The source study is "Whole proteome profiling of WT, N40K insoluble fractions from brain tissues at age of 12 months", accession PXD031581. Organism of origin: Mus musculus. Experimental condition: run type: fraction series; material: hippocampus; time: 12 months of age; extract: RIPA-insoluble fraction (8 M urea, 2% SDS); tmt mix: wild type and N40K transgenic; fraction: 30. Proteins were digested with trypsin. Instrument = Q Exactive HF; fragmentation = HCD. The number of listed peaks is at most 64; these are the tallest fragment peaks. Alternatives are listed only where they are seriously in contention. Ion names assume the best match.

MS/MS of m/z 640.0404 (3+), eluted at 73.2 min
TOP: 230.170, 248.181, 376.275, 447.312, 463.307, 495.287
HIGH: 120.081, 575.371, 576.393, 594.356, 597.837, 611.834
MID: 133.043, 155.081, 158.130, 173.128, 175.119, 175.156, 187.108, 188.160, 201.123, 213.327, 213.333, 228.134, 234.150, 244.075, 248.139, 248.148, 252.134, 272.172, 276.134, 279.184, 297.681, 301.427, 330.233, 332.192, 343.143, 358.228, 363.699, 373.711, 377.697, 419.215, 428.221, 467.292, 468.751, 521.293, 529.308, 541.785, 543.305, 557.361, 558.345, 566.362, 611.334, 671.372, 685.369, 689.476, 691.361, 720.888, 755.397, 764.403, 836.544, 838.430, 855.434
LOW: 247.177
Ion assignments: y1+ +K[TMT6plex] at 376.275, y2+ +S at 463.307, y3+ +I at 576.393, y4+ +L at 689.476, y5+ +F at 836.544, b2+ +[TMT6plex]-AG at 358.228, b3+ +H at 495.287, b3++ at 248.148, b4+ +V at 594.356, b4++ at 297.681, b5++ +C[Carbamidomethyl] at 377.697, b6+ +T at 855.434, b6++ at 428.221, b8++ +VQ at 541.785, b6-H2O++ at 419.215, b7-H2O++ at 468.751, a2+ at 330.233, a3+ at 467.292, a4+ at 566.362, internal TV-CO at 173.128, internal TV at 201.123, internal VQ at 228.134, internal QF-CO at 248.139, internal QF at 276.134, immonium F at 120.081, immonium C(cam) at 133.043, tag ion at 230.170
Potential peptides:
1. [TMT6plex]-AGHVC[Carbamidomethyl]TVQFLISK[TMT6plex] - 0.99
Mods: a TMT 6/10/11-plex tag on the N-terminus, carbamidomethylation on C5 and a TMT 6/10/11-plex tag on K13
Calculated mass: 1917.0912 Da
Precursor error: +4.3 ppm
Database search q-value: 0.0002
Source protein: Ankyrin repeat domain-containing protein 17 (Ankrd17, Q99NH0)
Protein positions: 636-648
Species: Mus musculus